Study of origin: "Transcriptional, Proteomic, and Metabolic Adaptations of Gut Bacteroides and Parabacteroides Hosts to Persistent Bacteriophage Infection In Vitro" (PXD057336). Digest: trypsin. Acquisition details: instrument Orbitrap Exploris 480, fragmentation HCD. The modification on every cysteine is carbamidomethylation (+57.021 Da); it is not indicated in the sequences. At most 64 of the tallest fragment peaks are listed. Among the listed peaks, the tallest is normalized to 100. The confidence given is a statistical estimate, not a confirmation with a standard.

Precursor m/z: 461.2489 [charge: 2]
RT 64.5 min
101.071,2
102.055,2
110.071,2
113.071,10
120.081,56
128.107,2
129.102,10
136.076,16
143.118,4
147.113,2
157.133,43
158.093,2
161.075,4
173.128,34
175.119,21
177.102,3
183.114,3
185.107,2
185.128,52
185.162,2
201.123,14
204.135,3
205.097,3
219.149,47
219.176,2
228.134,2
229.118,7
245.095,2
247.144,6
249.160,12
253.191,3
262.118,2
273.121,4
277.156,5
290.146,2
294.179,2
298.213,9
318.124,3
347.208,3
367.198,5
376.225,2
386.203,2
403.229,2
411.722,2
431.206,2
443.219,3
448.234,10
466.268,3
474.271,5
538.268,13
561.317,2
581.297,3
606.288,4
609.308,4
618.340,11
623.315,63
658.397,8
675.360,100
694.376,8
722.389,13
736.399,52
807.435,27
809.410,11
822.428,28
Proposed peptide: VFGGILCR (confidence 0.90)
Modified residues: only the fixed ones | Formula: C41H68N12O10S | Calculated mass: 920.4902 Da | Error: -7.5 ppm | Share of listed intensity explained: 38% | Backbone bonds with an ion: 6 of 7 | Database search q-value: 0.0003 | Protein: Bifunctional purine biosynthesis protein PurH (purH, A0A415A727) | Location: 75-82 | Species: Bacteroides intestinalis | Observed mass: 920.483 Da
Peak labels: y1 = 175.119 | y3 = 448.234 | y4 = 561.317 | y5 = 618.340 | y6 = 675.360 | y7 = 822.428 | y7^2+ = 411.722 | b2 = 247.144 | b5 = 474.271 | y1-NH3 = 158.093 | y2-NH3 = 318.124 | y3-NH3 = 431.206 | a2 = 219.149 | int GGI = 228.134 | int FGG = 262.118 | F immonium = 120.081
Probable co-eluting peptide: LALYGIDR/2 at m/z 460.76, with b2 = 185.128 | y2 = 290.146 | b3 = 298.213 | y3 = 403.229 | y5 = 623.315 | y6 = 736.399 | y7 = 807.435